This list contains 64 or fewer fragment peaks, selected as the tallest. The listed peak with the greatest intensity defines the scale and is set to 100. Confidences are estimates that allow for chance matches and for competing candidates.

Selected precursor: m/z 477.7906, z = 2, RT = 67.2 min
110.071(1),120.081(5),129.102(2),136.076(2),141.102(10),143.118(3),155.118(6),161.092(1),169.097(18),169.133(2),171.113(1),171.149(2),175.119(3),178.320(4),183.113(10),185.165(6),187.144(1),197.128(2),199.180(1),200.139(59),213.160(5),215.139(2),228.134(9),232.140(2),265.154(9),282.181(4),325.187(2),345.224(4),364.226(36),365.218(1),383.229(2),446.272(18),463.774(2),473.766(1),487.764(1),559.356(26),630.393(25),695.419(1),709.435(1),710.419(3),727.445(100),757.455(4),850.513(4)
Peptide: NLPAITLGR, probability 75%; alternatively NLPAITIGR, probability 25%
Mass alone cannot separate the I and L versions.
Precursor neutral mass: 953.567 Da
Ion assignments for the leading candidate: 727.445 y7 | 200.139 a2 | 364.226 y7^2+ | 559.356 y5 | 630.393 y6 | 446.272 y4 | 169.097 PA internal | 141.102 PA-CO internal | 228.134 b2 | 282.181 LPA internal | 345.224 y3 | 175.119 y1 | 143.118 LG-CO internal | 710.419 y7-NH3 | 383.229 PAIT internal | 232.140 y2 | 197.128 IT-H2O internal | 325.187 b3 | 215.139 IT internal | 709.435 y7-H2O | 171.113 LG internal | 187.144 IT-CO internal

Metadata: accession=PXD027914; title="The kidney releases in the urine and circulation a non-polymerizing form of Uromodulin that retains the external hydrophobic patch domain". Proteins were proteolysed with trypsin. Peptide fragmentation: HCD.